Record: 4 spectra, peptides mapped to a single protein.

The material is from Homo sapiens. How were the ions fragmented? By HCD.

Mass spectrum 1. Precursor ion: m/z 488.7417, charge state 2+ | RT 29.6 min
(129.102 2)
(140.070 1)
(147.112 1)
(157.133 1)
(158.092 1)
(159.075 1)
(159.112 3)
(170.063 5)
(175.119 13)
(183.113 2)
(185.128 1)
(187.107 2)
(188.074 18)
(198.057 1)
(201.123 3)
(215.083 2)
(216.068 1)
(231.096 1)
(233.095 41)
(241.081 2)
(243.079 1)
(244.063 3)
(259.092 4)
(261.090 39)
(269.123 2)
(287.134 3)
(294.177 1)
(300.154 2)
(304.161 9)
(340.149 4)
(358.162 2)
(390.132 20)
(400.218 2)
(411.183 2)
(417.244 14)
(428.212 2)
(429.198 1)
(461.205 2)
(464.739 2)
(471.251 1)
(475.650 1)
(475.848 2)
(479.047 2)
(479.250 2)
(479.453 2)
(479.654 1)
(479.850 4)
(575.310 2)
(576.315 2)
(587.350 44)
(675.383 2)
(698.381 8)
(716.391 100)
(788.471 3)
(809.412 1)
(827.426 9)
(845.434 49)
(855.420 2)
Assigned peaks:
ion	m/z
y1	175.119
y2	304.161
y3	417.244
y5	587.350
y5 2+	294.177
y6	716.391
y7	845.434
b2	261.090
b3	390.132
y1-NH3	158.092
y2-NH3	287.134
y3-NH3	400.218
y4-NH3	471.251
y6-H2O	698.381
y7-H2O	827.426
b2-H2O	243.079
a2	233.095
int. AI-CO	157.133
int. AI	185.128
int. EE-CO	231.096
int. EE-H2O	241.081
int. EE	259.092
int. EVA	300.154
int. EEV-H2O	340.149
int. EEV	358.162
int. EEVA	429.198
Peptide candidates:
1. MEEVAIER: high

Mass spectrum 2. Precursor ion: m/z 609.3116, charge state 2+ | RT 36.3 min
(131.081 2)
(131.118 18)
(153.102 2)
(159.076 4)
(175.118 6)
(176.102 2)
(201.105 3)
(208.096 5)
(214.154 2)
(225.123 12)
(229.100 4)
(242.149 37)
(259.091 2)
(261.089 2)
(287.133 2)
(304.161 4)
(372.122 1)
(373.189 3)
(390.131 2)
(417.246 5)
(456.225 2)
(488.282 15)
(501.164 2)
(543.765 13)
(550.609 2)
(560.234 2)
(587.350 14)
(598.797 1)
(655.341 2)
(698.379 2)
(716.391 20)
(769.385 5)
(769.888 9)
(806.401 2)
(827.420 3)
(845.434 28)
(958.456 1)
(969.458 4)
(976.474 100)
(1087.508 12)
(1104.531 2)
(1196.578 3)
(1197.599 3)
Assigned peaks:
ion	m/z
y1	175.118
y2	304.161
y3	417.246
y4	488.282
y5	587.350
y6	716.391
y7	845.434
y8	976.474
y9	1104.531
b2	242.149
b3	373.189
y2-NH3	287.133
y6-H2O	698.379
y7-H2O	827.420
y8-H2O	958.456
y9-NH3	1087.508
y9-H2O 2+	543.765
b2-NH3	225.123
a2	214.154
int. EE	259.091
int. ME	261.089
int. MEE-H2O	372.122
int. MEE	390.131
Peptide candidates:
1. LQMEEVAIER: high

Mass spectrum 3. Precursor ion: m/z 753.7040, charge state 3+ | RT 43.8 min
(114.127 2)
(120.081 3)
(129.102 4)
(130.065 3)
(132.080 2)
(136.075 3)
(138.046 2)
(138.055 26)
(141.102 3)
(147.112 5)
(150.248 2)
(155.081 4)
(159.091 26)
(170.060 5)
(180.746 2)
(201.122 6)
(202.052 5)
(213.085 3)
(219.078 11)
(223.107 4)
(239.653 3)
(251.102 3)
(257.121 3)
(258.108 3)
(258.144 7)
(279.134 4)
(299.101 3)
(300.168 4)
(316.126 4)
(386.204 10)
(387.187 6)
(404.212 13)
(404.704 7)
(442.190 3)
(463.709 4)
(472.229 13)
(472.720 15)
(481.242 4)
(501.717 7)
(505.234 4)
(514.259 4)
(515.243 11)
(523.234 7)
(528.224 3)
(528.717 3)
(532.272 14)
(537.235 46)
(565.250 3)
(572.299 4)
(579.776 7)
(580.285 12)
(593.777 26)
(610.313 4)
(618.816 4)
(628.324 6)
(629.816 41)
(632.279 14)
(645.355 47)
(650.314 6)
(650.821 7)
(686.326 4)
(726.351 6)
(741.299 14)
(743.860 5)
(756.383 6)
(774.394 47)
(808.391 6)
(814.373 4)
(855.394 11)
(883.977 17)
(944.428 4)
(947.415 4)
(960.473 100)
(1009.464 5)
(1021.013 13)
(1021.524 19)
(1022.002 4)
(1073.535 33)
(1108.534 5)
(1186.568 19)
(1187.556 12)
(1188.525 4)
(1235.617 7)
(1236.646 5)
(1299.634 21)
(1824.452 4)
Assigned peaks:
ion	m/z
y1	147.112
y3	404.212
y4	532.272
y5	645.355
y6	774.394
y7	960.473
y16 2+	1021.013
b2	219.078
b5	632.279
b8	944.428
b8 2+	472.720
b9 2+	537.235
b10 2+	593.777
b11	1299.634
b11 2+	650.314
y1-H2O	129.102
y2-H2O	258.144
y3-H2O	386.204
y3-NH3	387.187
y4-H2O	514.259
y4-NH3	515.243
y5-NH3	628.324
y6-H2O	756.383
y7-NH3 2+	472.229
b2-CH4SO	155.081
b8-H2O 2+	463.709
b9-CH4SO	1009.464
b9-H2O 2+	528.224
b9-NH3 2+	528.717
int. QQ	257.121
int. EQ	258.108
int. LW	300.168
int. WE	316.126
int. PSQE	442.190
Imm-W	159.091
b11 2+ iso1	650.821
y16 2+ iso1	1021.524
Peptide candidates:
1. AM[Oxidation]EQRPSQELLWELQQEK: high

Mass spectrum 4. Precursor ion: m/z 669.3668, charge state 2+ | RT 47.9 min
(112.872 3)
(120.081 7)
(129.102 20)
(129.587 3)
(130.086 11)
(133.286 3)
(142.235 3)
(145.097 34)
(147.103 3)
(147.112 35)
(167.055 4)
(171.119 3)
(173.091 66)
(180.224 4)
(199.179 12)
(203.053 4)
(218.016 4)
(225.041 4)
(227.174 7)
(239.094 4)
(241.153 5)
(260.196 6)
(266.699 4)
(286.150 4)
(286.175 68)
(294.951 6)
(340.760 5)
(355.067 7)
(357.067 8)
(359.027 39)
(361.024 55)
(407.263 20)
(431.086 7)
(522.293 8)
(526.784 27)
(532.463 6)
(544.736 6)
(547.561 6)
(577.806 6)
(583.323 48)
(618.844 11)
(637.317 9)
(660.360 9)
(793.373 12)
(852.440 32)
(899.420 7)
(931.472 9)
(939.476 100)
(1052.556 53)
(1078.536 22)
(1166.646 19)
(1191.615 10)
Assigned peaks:
ion	m/z
y1	147.112
y2	260.196
y3	407.263
y4	522.293
y5	637.317
y7	852.440
y8	939.476
y9	1052.556
y9 2+	526.784
y10 2+	583.323
y11 2+	618.844
b2	173.091
b3	286.175
b9	931.472
b10	1078.536
b11	1191.615
y1-H2O	129.102
y1-NH3	130.086
a2	145.097
parent-H2O 2+	660.360
int. LL-CO	199.179
int. LL	227.174
Imm-F	120.081
Peptide candidates:
1. TALLSSKDDFIK: high

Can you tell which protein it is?
Caspase recruitment domain-containing protein 9 (CARD9, Q9H257).

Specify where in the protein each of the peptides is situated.
TALLSSKDDFIK (134-145), AMEQRPSQELLWELQQEK (237-254), LQMEEVAIER (348-357), MEEVAIER (350-357).

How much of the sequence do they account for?
Out of 536 residues, 40; that is 7%.